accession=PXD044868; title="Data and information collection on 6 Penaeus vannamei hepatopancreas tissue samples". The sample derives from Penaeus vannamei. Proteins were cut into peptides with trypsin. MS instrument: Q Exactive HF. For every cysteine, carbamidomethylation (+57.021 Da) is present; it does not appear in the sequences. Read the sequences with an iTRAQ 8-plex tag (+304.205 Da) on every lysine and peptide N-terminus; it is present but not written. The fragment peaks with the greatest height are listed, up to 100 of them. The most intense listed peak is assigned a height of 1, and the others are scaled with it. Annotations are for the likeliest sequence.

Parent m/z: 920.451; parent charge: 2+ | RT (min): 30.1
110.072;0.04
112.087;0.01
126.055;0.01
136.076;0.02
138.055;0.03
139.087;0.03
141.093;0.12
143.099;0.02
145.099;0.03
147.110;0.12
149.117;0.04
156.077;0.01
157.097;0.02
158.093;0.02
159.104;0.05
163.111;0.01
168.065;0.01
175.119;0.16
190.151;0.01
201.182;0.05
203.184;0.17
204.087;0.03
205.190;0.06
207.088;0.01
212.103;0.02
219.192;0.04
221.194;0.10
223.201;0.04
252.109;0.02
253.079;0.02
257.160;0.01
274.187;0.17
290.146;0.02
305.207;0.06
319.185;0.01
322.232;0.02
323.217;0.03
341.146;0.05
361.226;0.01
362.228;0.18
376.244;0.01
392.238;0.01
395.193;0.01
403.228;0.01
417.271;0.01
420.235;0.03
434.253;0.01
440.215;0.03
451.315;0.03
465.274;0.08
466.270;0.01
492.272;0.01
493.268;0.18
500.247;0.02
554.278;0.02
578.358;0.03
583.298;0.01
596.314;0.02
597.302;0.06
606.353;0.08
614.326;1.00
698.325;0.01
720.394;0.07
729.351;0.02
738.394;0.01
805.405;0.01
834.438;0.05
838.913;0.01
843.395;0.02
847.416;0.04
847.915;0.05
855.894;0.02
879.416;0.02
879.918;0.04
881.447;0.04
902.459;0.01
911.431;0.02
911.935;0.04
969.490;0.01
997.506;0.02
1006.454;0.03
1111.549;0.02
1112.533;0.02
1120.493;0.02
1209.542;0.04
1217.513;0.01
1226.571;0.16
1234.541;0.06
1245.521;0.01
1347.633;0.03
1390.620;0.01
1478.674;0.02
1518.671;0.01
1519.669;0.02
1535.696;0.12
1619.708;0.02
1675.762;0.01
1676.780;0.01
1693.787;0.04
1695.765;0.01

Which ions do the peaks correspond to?
immonium R-17 at 112.087 | immonium Y at 136.076 | y1-17 at 158.093 | y1 at 175.119 | internal PN at 212.103 | y2-17 at 257.160 | y2 at 274.187 | internal PNE at 341.146 | b1 at 362.228 | y3 at 403.228 | internal PNEV at 440.215 | a2 at 465.274 | b2 at 493.268 | y4-17 at 500.247 | a3 at 578.358 | y5-18 at 596.314 | y5-17 at 597.302 | b3 at 606.353 | y5 at 614.326 | b4 at 720.394 | y6 at 729.351 | b5 at 834.438 | y7 at 843.395 | precursor-18^2+ at 911.431 | precursor-17^2+ at 911.935 | b6 at 997.506 | y8 at 1006.454 | b7 at 1111.549 | y9 at 1120.493 | b8-17 at 1209.542 | y10-17 at 1217.513 | b8 at 1226.571 | y10 at 1234.541 | y11 at 1347.633 | y12 at 1478.674

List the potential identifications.
GMINNYNDPNEVR
Chance of being right: 99%
Runners-up: n/a

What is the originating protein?
Alpha-amylase (A0A076L864), residues 164 to 176; the same sequence is also encoded elsewhere (other genes: 1).

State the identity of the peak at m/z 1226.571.
m/z 1226.571 is labelled b8, which refers to the first 8 residues (GMINNYND), charge 1+.